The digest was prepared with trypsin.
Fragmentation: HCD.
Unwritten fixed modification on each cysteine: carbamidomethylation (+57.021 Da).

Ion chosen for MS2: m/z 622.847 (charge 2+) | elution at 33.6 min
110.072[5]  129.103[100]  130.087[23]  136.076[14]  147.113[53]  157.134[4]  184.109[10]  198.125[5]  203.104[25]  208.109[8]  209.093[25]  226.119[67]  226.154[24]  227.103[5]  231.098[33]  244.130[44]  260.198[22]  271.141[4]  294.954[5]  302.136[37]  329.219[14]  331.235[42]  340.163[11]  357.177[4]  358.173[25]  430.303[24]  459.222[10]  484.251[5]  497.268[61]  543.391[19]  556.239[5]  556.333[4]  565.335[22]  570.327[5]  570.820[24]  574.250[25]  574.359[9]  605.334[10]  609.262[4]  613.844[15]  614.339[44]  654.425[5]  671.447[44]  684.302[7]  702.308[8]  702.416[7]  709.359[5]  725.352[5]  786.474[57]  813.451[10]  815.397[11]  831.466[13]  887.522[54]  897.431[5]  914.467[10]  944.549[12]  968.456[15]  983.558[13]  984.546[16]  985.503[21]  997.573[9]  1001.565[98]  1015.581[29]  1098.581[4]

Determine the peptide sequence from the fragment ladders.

For precursor m/z 622.847 and charge 2+: neutral mass 1243.679 Da.

The y series goes from the C-terminus, and its starting value is water plus a proton (19.018):
y1 147.113: +128.095 = K
y2 260.198: +113.085 = L/I
y3 331.235: +71.037 = A
y4 430.303: +99.068 = V
y5 543.391: +113.088 = L/I
y6 671.447: +128.056 = Q
y7 786.474: +115.027 = possibly D
y8 887.522: +101.048 = T
y9 1001.565: +114.043 = N
Last y ion to whole peptide (MH+): 243.12 = possibly D + K, or R + S

The b-ion series, read from the N-terminus, with a start of 1.007 (one proton):
b2 244.130: +243.123 = possibly D + K, or R + S
b3 358.173: +114.043 = N
b4 459.222: +101.049 = T
b5 574.250: +115.028 = possibly D
b6 702.308: +128.058 = Q
b7 815.397: +113.089 = L/I
b8 914.467: +99.070 = V
b9 985.503: +71.036 = A
b10 1098.581: +113.078 = L/I
The whole peptide (MH+ - H2O) lies 128.10 above the last b ion, matching K

Together the steps give {243.123}NT{115.028}QLVALK, with each open stretch written as its mass. Any L could be I.

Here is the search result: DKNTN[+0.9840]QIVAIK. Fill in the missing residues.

DK accounts for the 243.123 gap (calc. 243.122).
N[+0.9840] accounts for the 115.028 gap (calc. 115.027).
Whole peptide: calculated 1243.677 Da, measured 1243.679.

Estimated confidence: very high
Ions assigned: 129.103 (y1-H2O) | 130.087 (y1-NH3) | 147.113 (y1) | 226.119 (b2-H2O) | 227.103 (b2-NH3) | 244.130 (b2) | 260.198 (y2) | 331.235 (y3) | 340.163 (b3-H2O) | 357.177 (int. N[+0.9840]QI) | 358.173 (b3) | 430.303 (y4) | 459.222 (b4) | 484.251 (b9-H2O(2+)) | 543.391 (y5) | 556.239 (b5-H2O) | 556.333 (y10-H2O(2+)) | 565.335 (y10(2+)) | 574.250 (b5) | 613.844 (p-H2O(2+)) | 614.339 (p-NH3(2+)) | 654.425 (y6-NH3) | 671.447 (y6) | 684.302 (b6-H2O) | 702.308 (b6) | 786.474 (y7) | 815.397 (b7) | 887.522 (y8) | 897.431 (b8-NH3) | 914.467 (b8) | 983.558 (y9-H2O) | 984.546 (y9-NH3) | 985.503 (b9) | 1001.565 (y9) | 1098.581 (b10)